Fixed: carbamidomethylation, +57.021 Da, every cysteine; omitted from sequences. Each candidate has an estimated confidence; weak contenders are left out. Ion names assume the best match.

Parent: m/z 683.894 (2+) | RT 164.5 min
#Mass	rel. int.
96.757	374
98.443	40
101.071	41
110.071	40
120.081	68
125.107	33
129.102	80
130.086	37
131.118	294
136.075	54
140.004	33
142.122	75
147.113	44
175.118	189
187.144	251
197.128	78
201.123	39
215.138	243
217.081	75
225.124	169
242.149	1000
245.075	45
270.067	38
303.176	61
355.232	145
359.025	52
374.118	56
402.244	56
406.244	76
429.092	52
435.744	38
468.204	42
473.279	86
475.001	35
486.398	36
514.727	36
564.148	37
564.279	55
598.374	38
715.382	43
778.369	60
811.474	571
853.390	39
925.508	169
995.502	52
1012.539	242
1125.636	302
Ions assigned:
175.118 → y1 +R
303.176 → y2 +Q
402.244 → y3 +V
473.279 → y4 +A
811.474 → y7 +PQL
406.244 → y7(2+)
925.508 → y8 +N
1012.539 → y9 +S
1125.636 → y10 +L
242.149 → b2 +LQ
355.232 → b3 +L
225.124 → b2-17
201.123 → LS internal
101.071 → imm. Q
Potential peptides:
- LQLSNPQLAVQR [very strong, 99%]
Molecular formula: C59H103N19O18
Calculated mass: 1365.7728 Da
Explained intensity: 55%
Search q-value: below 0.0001

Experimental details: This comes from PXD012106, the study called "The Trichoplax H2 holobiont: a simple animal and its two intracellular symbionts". The sample originates from Trichoplax sp. H2. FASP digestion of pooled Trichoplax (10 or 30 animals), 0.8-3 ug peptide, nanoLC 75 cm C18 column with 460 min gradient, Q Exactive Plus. The sample: material: whole animals. Protein cleavage by trypsin. Fragmented by HCD.